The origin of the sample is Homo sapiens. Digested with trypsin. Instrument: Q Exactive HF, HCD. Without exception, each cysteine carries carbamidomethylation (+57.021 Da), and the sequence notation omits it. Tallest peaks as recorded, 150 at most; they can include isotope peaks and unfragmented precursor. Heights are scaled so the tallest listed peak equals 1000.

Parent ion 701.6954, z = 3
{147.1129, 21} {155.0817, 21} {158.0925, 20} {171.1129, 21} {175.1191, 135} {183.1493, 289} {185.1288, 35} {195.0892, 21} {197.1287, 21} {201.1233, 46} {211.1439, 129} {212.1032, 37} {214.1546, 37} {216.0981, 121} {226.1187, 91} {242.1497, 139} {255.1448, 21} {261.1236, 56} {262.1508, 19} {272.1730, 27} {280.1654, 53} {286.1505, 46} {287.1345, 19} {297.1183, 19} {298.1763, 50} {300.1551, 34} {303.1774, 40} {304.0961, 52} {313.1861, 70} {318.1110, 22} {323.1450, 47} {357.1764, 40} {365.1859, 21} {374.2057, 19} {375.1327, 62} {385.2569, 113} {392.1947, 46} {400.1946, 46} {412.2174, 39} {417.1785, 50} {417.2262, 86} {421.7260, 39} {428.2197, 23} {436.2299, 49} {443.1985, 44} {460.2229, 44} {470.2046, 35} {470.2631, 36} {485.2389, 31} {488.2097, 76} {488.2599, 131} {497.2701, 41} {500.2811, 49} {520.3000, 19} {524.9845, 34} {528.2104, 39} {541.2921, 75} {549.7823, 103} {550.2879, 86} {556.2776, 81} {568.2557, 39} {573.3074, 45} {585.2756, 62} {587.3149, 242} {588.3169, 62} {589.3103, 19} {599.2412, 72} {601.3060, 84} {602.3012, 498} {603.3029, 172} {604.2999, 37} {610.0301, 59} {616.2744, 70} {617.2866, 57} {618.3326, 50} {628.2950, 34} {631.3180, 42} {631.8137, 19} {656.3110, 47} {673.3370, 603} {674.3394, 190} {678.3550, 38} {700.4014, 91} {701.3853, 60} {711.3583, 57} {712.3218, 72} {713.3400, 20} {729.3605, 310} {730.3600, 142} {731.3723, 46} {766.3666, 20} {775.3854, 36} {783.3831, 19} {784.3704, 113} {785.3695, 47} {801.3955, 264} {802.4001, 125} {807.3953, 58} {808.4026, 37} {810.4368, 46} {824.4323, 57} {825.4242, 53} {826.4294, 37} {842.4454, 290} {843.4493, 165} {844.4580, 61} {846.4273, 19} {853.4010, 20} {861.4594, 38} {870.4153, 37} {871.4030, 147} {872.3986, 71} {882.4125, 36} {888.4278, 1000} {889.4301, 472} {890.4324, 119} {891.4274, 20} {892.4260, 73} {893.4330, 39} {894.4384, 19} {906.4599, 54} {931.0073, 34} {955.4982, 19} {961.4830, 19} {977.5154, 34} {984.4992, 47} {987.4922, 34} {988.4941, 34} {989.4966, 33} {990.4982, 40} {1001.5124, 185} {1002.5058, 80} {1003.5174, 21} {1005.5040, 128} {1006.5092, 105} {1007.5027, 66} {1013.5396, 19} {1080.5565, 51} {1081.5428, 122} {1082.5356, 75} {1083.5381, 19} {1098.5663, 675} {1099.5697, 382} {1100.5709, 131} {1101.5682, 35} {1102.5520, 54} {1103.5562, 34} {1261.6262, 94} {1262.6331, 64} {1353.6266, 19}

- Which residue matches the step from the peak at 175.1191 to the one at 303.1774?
  The interval measures 128.0583 and matches glutamine (Q), residue mass 128.0586.

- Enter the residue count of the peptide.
  Peptide length = 19 residues.

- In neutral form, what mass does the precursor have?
  2102.064 Da, i.e. (m/z − 1.00728) × 3.

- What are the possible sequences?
  IGMDALQIYPISQANANQR
Confidence in the match: very strong, 99%
Next best: none in contention

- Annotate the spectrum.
  175.1191 y1+; 303.1774 y2+; 488.2599 y4+; 602.3012 y5+; 673.3370 y6+; 801.3955 y7+; 888.4278 y8+; 1001.5124 y9+; 1098.5663 y10+; 549.7823 y10++; 1261.6262 y11+; 631.3180 y11++; 171.1129 b2+; 417.1785 b4+; 601.3060 b6+; 729.3605 b7+; 842.4454 b8+; 1005.5040 b9+; 1102.5520 b10+; 158.0925 y1-NH3+; 286.1505 y2-NH3+; 400.1946 y3-NH3+; 585.2756 y5-NH3+; 656.3110 y6-NH3+; 784.3704 y7-NH3+; 870.4153 y8-H2O+; 871.4030 y8-NH3+; 1080.5565 y10-H2O+; 1081.5428 y10-NH3+; 470.2046 b5-H2O+; 824.4323 b8-H2O+; 825.4242 b8-NH3+; 987.4922 b9-H2O+; 573.3074 a6+; 977.5154 a9+; 183.1493 int. PI-CO; 185.1288 int. AL; 201.1233 int. IS; 211.1439 int. PI; 214.1546 int. LQ-CO; 216.0981 int. SQ; 242.1497 int. LQ; 261.1236 int. YP; 280.1654 int. PIS-H2O; 287.1345 int. SQA; 298.1763 int. PIS; 300.1551 int. DAL; 304.0961 int. GMD; 313.1861 int. ALQ; 318.1110 int. MDA; 374.2057 int. IYP; 375.1327 int. GMDA; 497.2701 int. PISQA; 550.2879 y10++ M+1; 603.3029 y5+ M+1; 631.8137 y11++ M+1; 674.3394 y6+ M+1; 730.3600 b7+ M+1; 785.3695 y7-NH3+ M+1; 802.4001 y7+ M+1; 826.4294 b8-NH3+ M+1; 843.4493 b8+ M+1; 844.4580 b8+ M+2; 872.3986 y8-NH3+ M+1; 889.4301 y8+ M+1; 890.4324 y8+ M+2; 988.4941 b9-H2O+ M+1; 989.4966 b9-H2O+ M+2; 990.4982 b9-H2O+ M+3; 1006.5092 b9+ M+1; 1099.5697 y10+ M+1; 1100.5709 y10+ M+2; 1101.5682 y10+ M+3; 1103.5562 b10+ M+1; 1262.6331 y11+ M+1

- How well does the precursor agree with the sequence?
  m/z calculated: 701.6932. Resulting error: +3.1 ppm.

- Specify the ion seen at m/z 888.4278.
  The peak at m/z 888.4278 belongs to y8+, i.e. the last 8 residues (SQANANQR), charge 1+.